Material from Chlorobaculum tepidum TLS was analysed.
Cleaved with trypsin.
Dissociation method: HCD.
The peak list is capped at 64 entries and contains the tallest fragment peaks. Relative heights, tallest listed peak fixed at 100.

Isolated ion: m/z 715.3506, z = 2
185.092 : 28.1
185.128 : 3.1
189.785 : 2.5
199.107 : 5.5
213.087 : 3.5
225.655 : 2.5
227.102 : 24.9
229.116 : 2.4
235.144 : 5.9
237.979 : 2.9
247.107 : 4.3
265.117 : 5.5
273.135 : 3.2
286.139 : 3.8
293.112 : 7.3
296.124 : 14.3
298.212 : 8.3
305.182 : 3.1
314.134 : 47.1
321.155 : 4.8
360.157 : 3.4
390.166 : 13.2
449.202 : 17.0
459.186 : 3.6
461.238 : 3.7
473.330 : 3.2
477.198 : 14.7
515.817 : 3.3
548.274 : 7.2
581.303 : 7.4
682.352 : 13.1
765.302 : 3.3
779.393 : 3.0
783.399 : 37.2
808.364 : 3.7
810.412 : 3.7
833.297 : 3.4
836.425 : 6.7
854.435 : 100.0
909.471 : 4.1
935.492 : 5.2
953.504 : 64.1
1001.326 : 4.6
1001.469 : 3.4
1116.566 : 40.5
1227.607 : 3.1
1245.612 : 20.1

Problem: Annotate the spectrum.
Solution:
  581.303 y5
  682.352 y6
  783.399 y7
  854.435 y8
  953.504 y9
  1116.566 y10
  1245.612 y11
  185.092 b2
  314.134 b3
  477.198 b4
  321.155 y2-17
  836.425 y8-18
  935.492 y9-18
  1227.607 y11-18
  296.124 b3-18
  459.186 b4-18
  286.139 a3
  449.202 a4
  199.107 int(PE-28)
  227.102 int(PE)
  265.117 int(EY-28)
  293.112 int(EY)
  390.166 int(PEY)

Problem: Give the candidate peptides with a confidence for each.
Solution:
1) SPEYVATTTAAYR, 99%

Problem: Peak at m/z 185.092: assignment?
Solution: The signal at m/z 185.092 corresponds to b2, namely the first 2 residues (SP), charge 1+.

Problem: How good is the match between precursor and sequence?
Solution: The error is -1.3 ppm relative to the theoretical m/z of 715.3515.

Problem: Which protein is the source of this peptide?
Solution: Collagenase (prtC, Q8KB99), residues 253 to 265.